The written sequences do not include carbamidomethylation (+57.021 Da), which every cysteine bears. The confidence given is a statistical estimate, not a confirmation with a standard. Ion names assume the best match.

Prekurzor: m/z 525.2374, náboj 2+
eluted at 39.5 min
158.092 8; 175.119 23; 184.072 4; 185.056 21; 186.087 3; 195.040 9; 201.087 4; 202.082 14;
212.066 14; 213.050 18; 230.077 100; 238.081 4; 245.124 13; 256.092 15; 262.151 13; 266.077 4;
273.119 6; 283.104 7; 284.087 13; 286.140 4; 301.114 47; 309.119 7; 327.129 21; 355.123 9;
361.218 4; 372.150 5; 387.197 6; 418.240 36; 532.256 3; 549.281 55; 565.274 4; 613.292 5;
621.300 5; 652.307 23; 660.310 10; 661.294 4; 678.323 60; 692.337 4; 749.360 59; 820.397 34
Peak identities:
y1-NH3: 158.092
y1: 175.119
internal NA: 186.087
internal AE: 201.087
a2: 202.082
b2-H2O: 212.066
b2-NH3: 213.050
b2: 230.077
y2-NH3: 245.124
y2: 262.151
a3: 273.119
b3-H2O: 283.104
b3-NH3: 284.087
b3: 301.114
b4-NH3: 355.123
y3: 361.218
b4: 372.150
y4: 418.240
y5-NH3: 532.256
y5: 549.281
y6-H2O: 660.310
y6-NH3: 661.294
y6: 678.323
y7: 749.360
y8: 820.397
Suggested sequence: DNAAEMGVSR
Confidence: 0.99
Alternative assignments: none
Modifications: none
Explained intensity: 81%
Cleavages seen: 8 of 9
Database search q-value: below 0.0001
Protein match: Transcriptional regulator, GntR family (SPO2434, Q5LQQ4)
Location: 43-52
Measured neutral mass: 1048.460 Da
Order taken from the database: D1-N2
Likely interfering peptide: LGDAAGAGSAMK/2 at m/z 524.76, with b3 286.140, b8 613.292, y7 621.300, y8 692.337

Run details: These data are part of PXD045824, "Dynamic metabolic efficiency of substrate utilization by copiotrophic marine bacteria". Species listed for the study: Alteromonas macleodii and Ruegeria pomeroyi DSS-3. Experimental condition: strain: DSS-3; material: cells; medium: glucose + acetate. Proteins were cut into peptides with trypsin. Data acquired on Orbitrap Fusion.